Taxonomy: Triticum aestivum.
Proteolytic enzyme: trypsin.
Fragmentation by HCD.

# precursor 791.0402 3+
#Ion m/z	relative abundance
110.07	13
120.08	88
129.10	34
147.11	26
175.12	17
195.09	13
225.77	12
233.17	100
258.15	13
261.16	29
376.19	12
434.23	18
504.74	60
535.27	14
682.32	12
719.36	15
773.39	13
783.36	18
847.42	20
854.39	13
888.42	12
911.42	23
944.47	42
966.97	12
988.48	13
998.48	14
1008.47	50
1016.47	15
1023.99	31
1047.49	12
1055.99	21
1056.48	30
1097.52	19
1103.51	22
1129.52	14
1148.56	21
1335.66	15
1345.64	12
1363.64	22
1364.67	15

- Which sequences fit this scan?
  IFDTTLRDGEQSPGATM[Oxidation]TSAEK
Posterior probability: 0.99

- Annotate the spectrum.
  233.17 a2 | 120.08 immonium F | 504.74 y10 2+ | 1008.47 y10 | 944.47 y10-CH4SO | 129.10 y1-H2O | 261.16 b2 | 147.11 y1 | 911.42 y9 | 1363.64 b12 | 1055.99 y20 2+ | 1148.56 b10 | 847.42 y9-CH4SO | 1097.52 y21-CH4SO 2+ | 434.23 y4 | 783.36 y7 | 1335.66 a12 | 719.36 y7-CH4SO | 535.27 y5 | 998.48 y19 2+ | 1129.52 y21 2+ | 258.15 y2-H2O | 854.39 y8 | 682.32 y6 | 888.42 y17-H2O 2+ | 1345.64 b12-H2O | 376.19 b3

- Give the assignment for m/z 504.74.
  The signal at m/z 504.74 is annotated y10 2+: the last 10 residues (PGATMTSAEK), charge 2+.